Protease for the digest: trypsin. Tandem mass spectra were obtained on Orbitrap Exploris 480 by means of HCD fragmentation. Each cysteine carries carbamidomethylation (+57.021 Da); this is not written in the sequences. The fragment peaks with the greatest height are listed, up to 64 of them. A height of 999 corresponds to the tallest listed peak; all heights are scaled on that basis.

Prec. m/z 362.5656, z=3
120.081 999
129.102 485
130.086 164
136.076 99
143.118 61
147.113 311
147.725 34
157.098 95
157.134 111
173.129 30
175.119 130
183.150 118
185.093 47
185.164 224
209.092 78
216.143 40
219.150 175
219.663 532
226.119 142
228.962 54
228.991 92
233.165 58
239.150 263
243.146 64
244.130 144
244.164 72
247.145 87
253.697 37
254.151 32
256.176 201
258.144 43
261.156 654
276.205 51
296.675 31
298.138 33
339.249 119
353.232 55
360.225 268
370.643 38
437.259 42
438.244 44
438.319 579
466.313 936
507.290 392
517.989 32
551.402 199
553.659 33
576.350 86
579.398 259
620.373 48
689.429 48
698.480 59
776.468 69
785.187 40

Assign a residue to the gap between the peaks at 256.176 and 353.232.
A residue mass of 97.053, that of proline (P), matches the observed gap of 97.056.

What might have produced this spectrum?
VRPILFVNK (confidence 99%)

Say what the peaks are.
120.081 b(2)-NH3^2, 129.102 y(1)-H2O, 130.086 y(1)-NH3, 147.113 y(1), 219.150 internal-FV-CO, 239.150 b(2)-NH3, 243.146 y(2)-H2O, 244.130 y(2)-NH3, 247.145 internal-FV, 254.151 y(4)^2, 256.176 b(2), 261.156 y(2), 353.232 b(3), 360.225 y(3), 438.319 a(4), 466.313 b(4), 507.290 y(4), 551.402 a(5), 579.398 b(5), 620.373 y(5)

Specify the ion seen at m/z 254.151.
What appears at m/z 254.151 is y(4)^2, namely the last 4 residues (FVNK), charge 2+.